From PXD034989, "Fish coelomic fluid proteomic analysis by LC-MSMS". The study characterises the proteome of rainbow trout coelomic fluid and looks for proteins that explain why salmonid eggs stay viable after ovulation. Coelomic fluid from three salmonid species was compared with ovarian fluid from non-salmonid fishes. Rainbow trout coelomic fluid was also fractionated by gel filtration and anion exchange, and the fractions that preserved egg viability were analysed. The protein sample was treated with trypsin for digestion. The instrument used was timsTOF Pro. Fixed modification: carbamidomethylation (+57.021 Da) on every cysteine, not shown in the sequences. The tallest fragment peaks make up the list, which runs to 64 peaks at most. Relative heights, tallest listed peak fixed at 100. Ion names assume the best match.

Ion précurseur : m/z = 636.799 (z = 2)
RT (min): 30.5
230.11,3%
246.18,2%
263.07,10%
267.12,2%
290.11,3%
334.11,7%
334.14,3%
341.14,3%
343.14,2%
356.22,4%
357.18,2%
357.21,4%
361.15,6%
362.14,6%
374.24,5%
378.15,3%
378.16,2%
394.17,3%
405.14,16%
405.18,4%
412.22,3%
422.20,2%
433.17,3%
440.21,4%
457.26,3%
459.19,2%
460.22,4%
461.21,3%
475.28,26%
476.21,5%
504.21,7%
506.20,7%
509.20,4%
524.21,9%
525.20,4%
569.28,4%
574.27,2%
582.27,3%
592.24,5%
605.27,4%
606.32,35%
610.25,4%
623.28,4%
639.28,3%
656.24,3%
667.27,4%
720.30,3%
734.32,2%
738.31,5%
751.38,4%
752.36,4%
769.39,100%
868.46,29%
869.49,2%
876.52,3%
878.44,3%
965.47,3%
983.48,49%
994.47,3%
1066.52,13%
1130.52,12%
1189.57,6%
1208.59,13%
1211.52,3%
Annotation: {"y2 +VK": 246.18, "y3 +Q": 374.24, "y4 +T": 475.28, "y5 +M": 606.32, "y6 +Y": 769.39, "y7 +V": 868.46, "y8 +D": 983.48, "y9 +M(+15.99)": 1130.52, "b3 +AAM(+15.99)": 290.11, "b4 +D": 405.14, "b5 +V": 504.21, "b6 +Y": 667.27, "y3-H2O": 356.22, "y3-NH3": 357.21, "y6-H2O": 751.38, "y6-NH3": 752.36, "y8-H2O": 965.47, "y9-CH4SO": 1066.52, "b4-CH4SO": 341.14, "b5-CH4SO": 440.21, "b7-CH4SO": 734.32, "a5": 476.21, "a6": 639.28, "internal TQ": 230.11, "internal M(+15.99)D": 263.07, "internal AM(+15.99)D": 334.11, "internal MTQ-H2O": 343.14, "internal MTQ": 361.15, "internal M(+15.99)DV": 362.14, "internal DVY": 378.16, "internal AM(+15.99)DV": 433.17, "internal MTQV": 460.22, "internal DVYM": 509.20, "internal YMTQ": 524.21, "internal M(+15.99)DVY": 525.20}
Peptide call: AAM(+15.99)DVYMTQVK 99%
Mods: oxidation on M3 | Elemental formula: C54H89N13O18S2 | Theoretical neutral mass: 1271.5890 Da | Share of listed intensity explained: 79% | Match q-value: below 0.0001 | From protein: Apolipoprotein A-Ib (apoa1b, A0A8C9ZIM2) | Precursor neutral mass: 1271.583 Da